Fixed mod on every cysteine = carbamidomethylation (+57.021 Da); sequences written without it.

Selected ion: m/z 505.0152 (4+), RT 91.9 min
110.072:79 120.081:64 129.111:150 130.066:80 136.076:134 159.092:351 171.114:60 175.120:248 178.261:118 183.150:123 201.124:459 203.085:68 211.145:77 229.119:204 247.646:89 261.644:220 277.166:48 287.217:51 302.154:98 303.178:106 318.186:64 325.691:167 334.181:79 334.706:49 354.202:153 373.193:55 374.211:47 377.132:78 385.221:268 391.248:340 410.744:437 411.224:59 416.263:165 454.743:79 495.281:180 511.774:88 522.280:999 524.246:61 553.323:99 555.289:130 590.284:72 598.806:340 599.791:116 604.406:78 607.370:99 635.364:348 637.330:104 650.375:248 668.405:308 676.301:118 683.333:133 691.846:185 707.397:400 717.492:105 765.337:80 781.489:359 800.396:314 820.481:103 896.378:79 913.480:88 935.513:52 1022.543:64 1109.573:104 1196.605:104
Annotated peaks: [(175.120, "y1 +R"), (303.178, "y2 +Q"), (416.263, "y3 +L"), (553.323, "y4 +H"), (277.166, "y4^2+"), (650.375, "y5 +P"), (325.691, "y5^2+"), (707.397, "y6 +G"), (354.202, "y6^2+"), (820.481, "y7 +L"), (410.744, "y7^2+"), (935.513, "y8 +D"), (1022.543, "y9 +S"), (511.774, "y9^2+"), (1109.573, "y10 +S"), (555.289, "y10^2+"), (1196.605, "y11 +S"), (598.806, "y11^2+"), (691.846, "y12^2+ +W"), (385.221, "b3 +RLD"), (522.280, "b4 +H"), (261.644, "b4^2+"), (635.364, "b5 +I"), (318.186, "b5^2+"), (411.224, "b6^2+ +W"), (454.743, "b7^2+ +S"), (683.333, "y12-NH3^2+"), (590.284, "b10-H2O^2+"), (607.370, "a5"), (171.114, "internal LG"), (201.124, "internal LD-CO"), (229.119, "internal LD"), (377.132, "internal SSSD"), (110.072, "immonium H"), (159.092, "immonium W")]
Call: RLDHIWSSSDLGPHLQR
Confidence: 99%
PTMs: none
Calculated monoisotopic mass: 2016.0290 Da
Share of listed intensity explained: 65%
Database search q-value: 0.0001
From protein: Exodeoxyribonuclease III protein (xthA3, Q2K371)
Protein positions: 226-242
Measured neutral mass: 2016.032 Da

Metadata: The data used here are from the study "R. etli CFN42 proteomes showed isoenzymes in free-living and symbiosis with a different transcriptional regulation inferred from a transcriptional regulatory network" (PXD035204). organism=Rhizobium etli CFN 42. Comparative proteomics of Rhizobium etli CFN42 grown free-living for 6 h in ammonium-succinate minimal medium versus bacteroids isolated from Phaseolus vulgaris nodules at 18 days post-inoculation. Protein profiles were used to identify condition-specific isoenzymes and to infer transcriptional regulatory networks for each state. Digestion enzyme: trypsin. Data were collected with HCD fragmentation on LTQ.